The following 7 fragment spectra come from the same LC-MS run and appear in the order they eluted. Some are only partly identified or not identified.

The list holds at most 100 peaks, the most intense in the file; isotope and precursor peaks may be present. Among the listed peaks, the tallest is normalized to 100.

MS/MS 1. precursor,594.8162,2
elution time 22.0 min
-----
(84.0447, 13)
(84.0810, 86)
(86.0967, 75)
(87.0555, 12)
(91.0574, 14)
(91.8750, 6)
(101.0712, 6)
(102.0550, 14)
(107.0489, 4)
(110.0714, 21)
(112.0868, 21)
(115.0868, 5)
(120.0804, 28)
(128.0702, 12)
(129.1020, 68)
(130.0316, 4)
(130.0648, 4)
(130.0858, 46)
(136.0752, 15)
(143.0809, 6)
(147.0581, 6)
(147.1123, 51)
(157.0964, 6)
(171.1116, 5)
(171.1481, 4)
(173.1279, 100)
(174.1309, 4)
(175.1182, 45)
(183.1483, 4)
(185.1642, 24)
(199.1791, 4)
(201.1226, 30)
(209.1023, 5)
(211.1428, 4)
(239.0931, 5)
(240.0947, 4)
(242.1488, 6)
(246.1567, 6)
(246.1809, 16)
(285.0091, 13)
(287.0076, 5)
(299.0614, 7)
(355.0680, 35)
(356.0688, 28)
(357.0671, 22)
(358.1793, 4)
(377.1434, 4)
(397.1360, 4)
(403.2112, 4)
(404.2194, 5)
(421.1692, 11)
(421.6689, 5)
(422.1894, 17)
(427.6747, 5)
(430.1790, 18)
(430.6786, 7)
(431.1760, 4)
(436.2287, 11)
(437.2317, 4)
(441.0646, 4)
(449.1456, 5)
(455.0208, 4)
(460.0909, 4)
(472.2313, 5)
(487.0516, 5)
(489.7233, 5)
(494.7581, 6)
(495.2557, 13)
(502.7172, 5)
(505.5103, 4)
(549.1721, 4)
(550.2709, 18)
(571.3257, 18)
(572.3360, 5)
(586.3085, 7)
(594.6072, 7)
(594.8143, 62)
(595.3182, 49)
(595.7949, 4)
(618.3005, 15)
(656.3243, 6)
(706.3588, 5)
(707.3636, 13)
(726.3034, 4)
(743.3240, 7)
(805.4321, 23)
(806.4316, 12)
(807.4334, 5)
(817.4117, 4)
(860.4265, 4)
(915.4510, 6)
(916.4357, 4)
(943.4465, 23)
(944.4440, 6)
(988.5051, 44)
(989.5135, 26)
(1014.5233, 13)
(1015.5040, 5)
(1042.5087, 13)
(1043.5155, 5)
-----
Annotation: y1 +K (147.1123), y2 +V (246.1809), y5 +PPM (571.3257), y8 +SC(pam)R (988.5051), y8^2 (494.7581), b2 +SL (201.1226), b5 +SC(pam)R (618.3005), b6^2 +P (358.1793), b8 +PM (943.4465), b8^2 (472.2313), b9 +V (1042.5087), y1-H2O (129.1020), y1-NH3 (130.0858), a2 (173.1279), a8 (915.4510), a9 (1014.5233), parent^2 (594.8143), imm(K-NH3) (84.0810), imm(L/I) (86.0967), imm(R-NH3) (112.0868), a2 iso1 (174.1309), parent^2 iso1 (595.3182), b8 iso1 (944.4440), y8 iso1 (989.5135), b9 iso1 (1043.5155)
Peptide: SLSC(pam)RPPMVK (prob. 0.98)
Theoretical neutral mass: 1187.6155 Da | Error: +2.0 ppm | Share of listed intensity explained: 54% | Bonds covered: 5 of 9 | From protein: von Willebrand factor (VWF, P04275) | Residues whose order the peaks leave open: S1-L2, S3-R5, P7-M8

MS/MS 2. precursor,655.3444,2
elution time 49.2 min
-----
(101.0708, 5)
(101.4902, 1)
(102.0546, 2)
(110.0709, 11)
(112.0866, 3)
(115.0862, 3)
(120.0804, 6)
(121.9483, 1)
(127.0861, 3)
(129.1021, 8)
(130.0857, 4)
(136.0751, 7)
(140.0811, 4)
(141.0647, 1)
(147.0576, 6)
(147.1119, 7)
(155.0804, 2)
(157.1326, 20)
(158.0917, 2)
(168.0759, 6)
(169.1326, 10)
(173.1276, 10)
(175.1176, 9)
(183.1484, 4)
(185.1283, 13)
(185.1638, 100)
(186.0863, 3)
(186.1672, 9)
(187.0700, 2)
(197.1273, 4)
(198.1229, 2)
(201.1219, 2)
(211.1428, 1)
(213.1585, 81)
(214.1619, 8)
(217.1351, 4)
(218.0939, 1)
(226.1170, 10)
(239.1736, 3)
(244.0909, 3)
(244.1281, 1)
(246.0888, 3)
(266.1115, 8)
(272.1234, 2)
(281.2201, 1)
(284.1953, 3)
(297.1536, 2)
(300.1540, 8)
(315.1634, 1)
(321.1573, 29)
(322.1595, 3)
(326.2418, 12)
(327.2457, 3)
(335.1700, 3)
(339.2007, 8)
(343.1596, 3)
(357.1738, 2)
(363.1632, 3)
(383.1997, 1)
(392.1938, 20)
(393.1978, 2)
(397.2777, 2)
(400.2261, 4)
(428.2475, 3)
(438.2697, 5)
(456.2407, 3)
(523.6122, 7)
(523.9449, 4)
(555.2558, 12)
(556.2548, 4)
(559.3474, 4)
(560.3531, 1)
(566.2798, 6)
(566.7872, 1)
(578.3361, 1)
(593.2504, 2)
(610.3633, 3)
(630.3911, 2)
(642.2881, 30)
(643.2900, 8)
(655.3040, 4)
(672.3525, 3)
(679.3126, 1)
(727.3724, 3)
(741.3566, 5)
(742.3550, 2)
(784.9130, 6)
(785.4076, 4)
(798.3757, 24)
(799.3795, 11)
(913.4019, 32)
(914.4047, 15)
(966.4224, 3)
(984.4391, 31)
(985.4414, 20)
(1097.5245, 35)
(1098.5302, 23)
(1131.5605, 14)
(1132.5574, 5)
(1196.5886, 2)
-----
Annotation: y1 +K (147.1119), y2 +C(pam) (321.1573), y3 +A (392.1938), y4 +Y (555.2558), y5 +S (642.2881), y6 +V (741.3566), y7 +G (798.3757), y8 +D (913.4019), y9 +A (984.4391), y10 +L (1097.5245), y11 +V (1196.5886), b2 +LV (213.1585), b3 +L (326.2418), b4 +A (397.2777), y1-H2O (129.1021), y1-NH3 (130.0857), y9-H2O (966.4224), a2 (185.1638), LA-CO internal (157.1326), LA internal (185.1283), AD internal (187.0700), AC(pam)-CO internal (218.0939), GVS-H2O internal (226.1170), ADG internal (244.0909), GVS internal (244.1281), AC(pam) internal (246.0888), DGV internal (272.1234), VLA internal (284.1953), LAD internal (300.1540), ADGV internal (343.1596), LADG internal (357.1738), imm(Y) (136.0751), a2 iso1 (186.1672), b2 iso1 (214.1619), y2 iso1 (322.1595), b3 iso1 (327.2457), y3 iso1 (393.1978), y4 iso1 (556.2548), y5 iso1 (643.2900), y6 iso1 (742.3550), y7 iso1 (799.3795), y8 iso1 (914.4047), y9 iso1 (985.4414), y10 iso1 (1098.5302)
Peptide: LVLADGVSYAC(pam)K (prob. 0.99)
Theoretical neutral mass: 1308.6748 Da | Error: -0.4 ppm | Share of listed intensity explained: 73% | Bonds covered: 11 of 11 | From protein: Probable aminopeptidase NPEPL1 (NPEPL1, Q8NDH3) | Residues whose order the peaks leave open: none

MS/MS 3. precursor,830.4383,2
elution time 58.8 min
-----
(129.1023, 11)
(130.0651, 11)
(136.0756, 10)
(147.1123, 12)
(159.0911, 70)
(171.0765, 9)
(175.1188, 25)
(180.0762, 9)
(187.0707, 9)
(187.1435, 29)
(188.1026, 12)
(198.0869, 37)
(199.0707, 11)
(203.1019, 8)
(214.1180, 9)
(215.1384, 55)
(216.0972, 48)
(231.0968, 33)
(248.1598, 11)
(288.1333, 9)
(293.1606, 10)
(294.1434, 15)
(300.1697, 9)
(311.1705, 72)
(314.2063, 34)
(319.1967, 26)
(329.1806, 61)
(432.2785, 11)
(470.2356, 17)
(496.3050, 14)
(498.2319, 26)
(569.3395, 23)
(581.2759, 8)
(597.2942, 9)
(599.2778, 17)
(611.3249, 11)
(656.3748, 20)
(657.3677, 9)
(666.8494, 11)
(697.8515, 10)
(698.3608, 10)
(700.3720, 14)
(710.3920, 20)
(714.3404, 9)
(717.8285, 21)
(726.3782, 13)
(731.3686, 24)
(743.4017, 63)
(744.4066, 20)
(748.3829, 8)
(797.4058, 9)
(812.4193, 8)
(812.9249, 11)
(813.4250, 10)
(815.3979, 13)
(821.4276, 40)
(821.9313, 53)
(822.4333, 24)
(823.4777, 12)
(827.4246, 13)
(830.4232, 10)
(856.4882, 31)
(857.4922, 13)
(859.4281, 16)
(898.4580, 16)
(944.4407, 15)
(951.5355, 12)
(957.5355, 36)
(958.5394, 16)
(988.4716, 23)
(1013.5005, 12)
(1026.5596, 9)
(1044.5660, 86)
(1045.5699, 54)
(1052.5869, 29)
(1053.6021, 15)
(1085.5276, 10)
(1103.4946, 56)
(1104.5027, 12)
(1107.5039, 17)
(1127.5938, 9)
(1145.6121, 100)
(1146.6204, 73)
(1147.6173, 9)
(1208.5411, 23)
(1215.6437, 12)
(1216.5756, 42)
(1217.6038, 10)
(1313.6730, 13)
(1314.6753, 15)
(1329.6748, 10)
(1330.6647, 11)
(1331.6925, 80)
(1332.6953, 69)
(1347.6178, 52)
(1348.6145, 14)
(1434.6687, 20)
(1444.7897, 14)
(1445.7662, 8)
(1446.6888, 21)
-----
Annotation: y1 +K (147.1123), y2 +T (248.1598), y3 +A (319.1967), y4 +L (432.2785), y5 +H (569.3395), y6 +S (656.3748), y7 +S (743.4017), y8 +I (856.4882), y9 +T (957.5355), y10 +S (1044.5660), y11 +T (1145.6121), y12 +W (1331.6925), b2 +QS (216.0972), b3 +I (329.1806), y1-H2O (129.1023), y7-NH3 (726.3782), y10-H2O (1026.5596), y11-H2O (1127.5938), y12-H2O (1313.6730), y12-NH3 (1314.6753), b2-H2O (198.0869), b2-NH3 (199.0707), b3-H2O (311.1705), b4-NH3 (498.2319), b5-NH3 (599.2778), b13-H2O^2 (697.8515), b14-H2O^2 (748.3829), a2 (188.1026), parent-H2O^2 (821.4276), parent-NH3^2 (821.9313), TI-CO internal (187.1435), TI internal (215.1384), WT internal (288.1333), IW internal (300.1697), imm(W) (159.0911), y7 iso1 (744.4066), parent-NH3^2 iso1 (822.4333), y8 iso1 (857.4922), y9 iso1 (958.5394), y10 iso1 (1045.5699), y11 iso1 (1146.6204), y11 iso2 (1147.6173), y12 iso1 (1332.6953)
Peptide: QSIWTSTISSHLATK (prob. 0.99)
Theoretical neutral mass: 1658.8628 Da | Error: -0.4 ppm | Share of listed intensity explained: 61% | Bonds covered: 13 of 14 | From protein: Dihydropteridine reductase (QDPR, P09417) | Residues whose order the peaks leave open: Q1-S2

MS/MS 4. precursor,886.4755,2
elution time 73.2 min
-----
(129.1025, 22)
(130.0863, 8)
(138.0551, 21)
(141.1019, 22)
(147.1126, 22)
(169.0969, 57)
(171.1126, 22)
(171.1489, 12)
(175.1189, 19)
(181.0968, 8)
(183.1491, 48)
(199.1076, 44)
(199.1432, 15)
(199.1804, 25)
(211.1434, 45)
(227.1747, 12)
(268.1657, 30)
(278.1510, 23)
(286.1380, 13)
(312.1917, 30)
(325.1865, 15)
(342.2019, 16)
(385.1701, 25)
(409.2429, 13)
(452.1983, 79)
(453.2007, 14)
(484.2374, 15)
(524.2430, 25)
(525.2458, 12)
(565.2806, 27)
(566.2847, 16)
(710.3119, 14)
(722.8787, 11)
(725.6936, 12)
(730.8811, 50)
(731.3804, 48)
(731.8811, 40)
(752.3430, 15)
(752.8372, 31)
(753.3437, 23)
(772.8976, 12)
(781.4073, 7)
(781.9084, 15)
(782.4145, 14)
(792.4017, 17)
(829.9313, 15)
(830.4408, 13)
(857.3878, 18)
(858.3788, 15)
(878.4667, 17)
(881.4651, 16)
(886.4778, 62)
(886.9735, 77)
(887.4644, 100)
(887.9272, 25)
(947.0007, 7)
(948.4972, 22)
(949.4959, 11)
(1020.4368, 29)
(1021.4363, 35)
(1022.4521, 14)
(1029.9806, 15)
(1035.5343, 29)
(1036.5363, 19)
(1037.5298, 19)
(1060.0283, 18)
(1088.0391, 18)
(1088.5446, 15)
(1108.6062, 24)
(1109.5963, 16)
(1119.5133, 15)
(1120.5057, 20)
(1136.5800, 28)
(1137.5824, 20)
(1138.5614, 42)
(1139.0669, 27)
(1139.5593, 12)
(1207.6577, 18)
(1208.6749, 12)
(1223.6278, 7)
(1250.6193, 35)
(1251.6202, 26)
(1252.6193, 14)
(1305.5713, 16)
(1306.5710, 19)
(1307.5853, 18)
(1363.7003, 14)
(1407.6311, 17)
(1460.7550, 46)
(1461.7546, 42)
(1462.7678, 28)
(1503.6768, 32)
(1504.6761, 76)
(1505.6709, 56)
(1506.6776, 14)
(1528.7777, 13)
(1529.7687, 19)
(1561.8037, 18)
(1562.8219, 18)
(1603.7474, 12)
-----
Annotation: y1 +K (147.1126), y2 +M (278.1510), y3 +C(pam) (452.1983), y4 +I (565.2806), y6 +QV (792.4017), y8 +GV (948.4972), y9 +S (1035.5343), y10 +T (1136.5800), y11 +N (1250.6193), y12 +L (1363.7003), y13 +P (1460.7550), y13^2 (730.8811), y14 +T (1561.8037), y14^2 (781.4073), y15^2 +P (829.9313), b2 +IP (211.1434), b3 +T (312.1917), b4 +P (409.2429), b9 (881.4651), b11 +VQ (1108.6062), b12 +V (1207.6577), y1-H2O (129.1025), y1-NH3 (130.0863), y14-NH3^2 (772.8976), a2 (183.1491), parent^2 (886.4778), PLN internal (325.1865), y3 iso1 (453.2007), y4 iso1 (566.2847), y13^2 iso1 (731.3804), y13^2 iso2 (731.8811), parent^2 iso1 (886.9735), y8 iso1 (949.4959), y9 iso1 (1036.5363), y10 iso1 (1137.5824), y11 iso1 (1251.6202), y11 iso2 (1252.6193), y13 iso1 (1461.7546), y13 iso2 (1462.7678)
Peptide: IPTPLNTSGVQVIC(pam)MK (prob. 0.99)
Theoretical neutral mass: 1770.9372 Da | Error: -0.4 ppm | Share of listed intensity explained: 45% | Bonds covered: 15 of 15 | From protein: AP-2 complex subunit mu (AP2M1, Q96CW1) | Residues whose order the peaks leave open: none
Another precursor seems to contribute: APVPTGEVYFADSFDR, 2+, precursor 885.92. Ions: b2 (169.0969), y1 (175.1189), b3 (268.1657), y4 (524.2430), y6 (710.3119), y8 (1020.4368), y9 (1119.5133), y11 (1305.5713), y13 (1503.6768)

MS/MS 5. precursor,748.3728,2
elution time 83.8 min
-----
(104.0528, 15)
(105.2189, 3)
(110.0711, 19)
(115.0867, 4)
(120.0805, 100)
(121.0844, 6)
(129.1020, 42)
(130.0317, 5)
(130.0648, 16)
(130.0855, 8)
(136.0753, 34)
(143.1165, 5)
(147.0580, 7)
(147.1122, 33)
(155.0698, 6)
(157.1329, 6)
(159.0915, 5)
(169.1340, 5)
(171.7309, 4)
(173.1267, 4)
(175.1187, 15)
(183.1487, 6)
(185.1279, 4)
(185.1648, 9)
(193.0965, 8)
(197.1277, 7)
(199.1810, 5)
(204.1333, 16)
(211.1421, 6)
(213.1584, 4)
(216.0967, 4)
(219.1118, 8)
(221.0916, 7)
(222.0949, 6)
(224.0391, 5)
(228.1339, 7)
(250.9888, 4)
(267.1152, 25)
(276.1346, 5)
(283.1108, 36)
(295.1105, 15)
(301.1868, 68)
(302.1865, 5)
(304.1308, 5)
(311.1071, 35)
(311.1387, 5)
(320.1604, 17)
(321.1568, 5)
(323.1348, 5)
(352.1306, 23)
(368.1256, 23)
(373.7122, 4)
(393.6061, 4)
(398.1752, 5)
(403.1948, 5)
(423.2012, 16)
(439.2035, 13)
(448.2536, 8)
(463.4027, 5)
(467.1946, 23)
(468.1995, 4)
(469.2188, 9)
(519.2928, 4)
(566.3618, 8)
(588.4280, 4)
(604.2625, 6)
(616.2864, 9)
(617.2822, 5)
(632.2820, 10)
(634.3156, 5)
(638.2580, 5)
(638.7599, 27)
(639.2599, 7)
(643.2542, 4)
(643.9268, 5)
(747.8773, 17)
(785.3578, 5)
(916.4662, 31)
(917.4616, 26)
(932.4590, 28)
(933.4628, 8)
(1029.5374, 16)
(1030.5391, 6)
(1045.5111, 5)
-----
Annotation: y1 +K (147.1122), y2 +G (204.1333), y3 +P (301.1868), y4 +F (448.2536), y5 +A (519.2928), y8 +PWN (916.4662), y9 +L (1029.5374), b2 +M(ox)Y (311.1071), b3 +G (368.1256), b4 +V (467.1946), y1-H2O (129.1020), y1-NH3 (130.0855), b3-CH4SO (304.1308), b4-CH4SO (403.1948), a2 (283.1108), LP-CO internal (183.1487), VL-CO internal (185.1648), YG-CO internal (193.0965), LP internal (211.1421), VL internal (213.1584), AF internal (219.1118), YG internal (221.0916), YGV internal (320.1604), PWNA internal (469.2188), PWNAF internal (616.2864), imm(M) (104.0528), imm(F) (120.0805), imm(Y) (136.0753), imm(W) (159.0915), imm(F) iso1 (121.0844), b4 iso1 (468.1995), y8 iso1 (917.4616), y9 iso1 (1030.5391)
Peptide: M(ox)YGVLPWNAFPGK (prob. 0.99)
Theoretical neutral mass: 1494.7330 Da | Error: -1.3 ppm | Share of listed intensity explained: 60% | Bonds covered: 9 of 12 | From protein: Myelin proteolipid protein (PLP1, P60201) | Residues whose order the peaks leave open: M1-Y2, P6-N8

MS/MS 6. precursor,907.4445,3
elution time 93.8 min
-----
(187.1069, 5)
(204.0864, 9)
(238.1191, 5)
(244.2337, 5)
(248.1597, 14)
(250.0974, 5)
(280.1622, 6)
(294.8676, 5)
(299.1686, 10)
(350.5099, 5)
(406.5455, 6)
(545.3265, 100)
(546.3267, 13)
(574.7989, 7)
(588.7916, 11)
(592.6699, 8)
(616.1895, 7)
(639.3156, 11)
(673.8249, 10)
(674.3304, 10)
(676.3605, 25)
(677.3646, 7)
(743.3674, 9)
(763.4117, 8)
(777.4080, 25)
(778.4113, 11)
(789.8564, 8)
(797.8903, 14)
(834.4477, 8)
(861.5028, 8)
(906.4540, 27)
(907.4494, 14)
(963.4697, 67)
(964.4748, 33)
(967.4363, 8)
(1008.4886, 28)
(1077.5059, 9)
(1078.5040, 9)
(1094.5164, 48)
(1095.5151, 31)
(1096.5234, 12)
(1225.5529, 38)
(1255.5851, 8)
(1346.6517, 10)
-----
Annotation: y2 +TK (248.1597), y5 +PSI (545.3265), y6 +M (676.3605), y7 +T (777.4080), y9 +GE (963.4697), y10 +M (1094.5164), y11 +M (1225.5529), b3 +GLQ (299.1686), b7 (763.4117), b8 +A (834.4477), b9 +C(pam) (1008.4886), b10-H2O (1077.5059), b11-H2O^2 (588.7916), b12-H2O^2 (639.3156), SV internal (187.1069), y5 iso1 (546.3267), y6 iso1 (677.3646), y7 iso1 (778.4113), y9 iso1 (964.4748), b10-H2O iso1 (1078.5040), y10 iso1 (1095.5151), y10 iso2 (1096.5234)
Peptide: GLQVVEHAC(pam)SVTSLMMGETMPSITK (prob. 0.90)
Theoretical neutral mass: 2719.3053 Da | Error: +2.3 ppm | Share of listed intensity explained: 73% | Bonds covered: 11 of 24 | From protein: Methylmalonate-semialdehyde/malonate-semialdehyde dehydrogenase [acylating], mitochondrial (ALDH6A1, Q02252) | Residues whose order the peaks leave open: G1-Q3, V4-H7, S10-L14, G17-E18, P21-I23, T24-K25

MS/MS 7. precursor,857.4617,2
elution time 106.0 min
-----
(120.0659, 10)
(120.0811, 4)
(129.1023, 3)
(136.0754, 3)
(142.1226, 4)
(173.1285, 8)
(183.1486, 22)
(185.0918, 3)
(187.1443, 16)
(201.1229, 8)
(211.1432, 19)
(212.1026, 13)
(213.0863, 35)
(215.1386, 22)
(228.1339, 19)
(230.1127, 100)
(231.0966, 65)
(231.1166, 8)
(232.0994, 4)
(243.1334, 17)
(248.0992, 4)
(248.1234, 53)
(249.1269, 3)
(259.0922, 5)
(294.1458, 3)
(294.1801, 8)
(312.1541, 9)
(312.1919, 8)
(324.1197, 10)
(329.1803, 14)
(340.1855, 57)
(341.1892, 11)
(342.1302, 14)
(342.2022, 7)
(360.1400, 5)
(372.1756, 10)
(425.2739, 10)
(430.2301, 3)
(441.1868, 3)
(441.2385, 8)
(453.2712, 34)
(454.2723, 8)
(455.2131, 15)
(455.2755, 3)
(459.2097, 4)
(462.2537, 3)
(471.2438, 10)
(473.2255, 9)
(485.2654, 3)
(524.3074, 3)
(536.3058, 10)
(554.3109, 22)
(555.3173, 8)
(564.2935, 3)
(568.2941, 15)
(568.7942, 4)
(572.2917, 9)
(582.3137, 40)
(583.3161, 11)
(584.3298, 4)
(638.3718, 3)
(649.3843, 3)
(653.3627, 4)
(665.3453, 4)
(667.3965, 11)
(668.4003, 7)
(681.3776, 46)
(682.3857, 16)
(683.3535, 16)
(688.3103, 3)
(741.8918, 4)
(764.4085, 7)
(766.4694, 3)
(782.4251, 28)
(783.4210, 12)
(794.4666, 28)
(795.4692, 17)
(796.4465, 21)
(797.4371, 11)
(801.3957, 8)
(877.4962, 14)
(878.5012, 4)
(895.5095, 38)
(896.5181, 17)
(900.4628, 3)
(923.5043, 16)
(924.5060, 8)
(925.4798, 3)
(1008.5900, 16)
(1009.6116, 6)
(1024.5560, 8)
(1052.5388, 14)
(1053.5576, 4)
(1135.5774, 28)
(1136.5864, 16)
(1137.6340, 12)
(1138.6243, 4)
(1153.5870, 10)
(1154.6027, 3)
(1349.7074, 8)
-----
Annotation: b4 (471.2438), b5 +I (584.3298), b6 +P (681.3776), b7 +T (782.4251), b8 +L (895.5095), b9 +E (1024.5560), y6-H2O (801.3957), b7-H2O (764.4085), b8-H2O (877.4962), a2 (201.1229), b6 iso1 (682.3857), b8-H2O iso1 (878.5012), b8 iso1 (896.5181)
Peptide: EVELIPTLEWLSER (prob. 0.75)

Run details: Sample from Homo sapiens. Pathological Tau was isolated from post-mortem brain tissue of people with different tauopathies to find disease-specific molecular features. This subset compares progressive supranuclear palsy, corticobasal degeneration and Pick's disease in one brain region (Brodmann area 39). Brain homogenised, sarkosyl-insoluble fraction isolated, FASP digestion with trypsin, C18 desalting; nanoLC (120 min gradient, C18) on Q Exactive, label-free DDA with HCD. enzyme=trypsin. These are HCD spectra acquired on Q Exactive HF.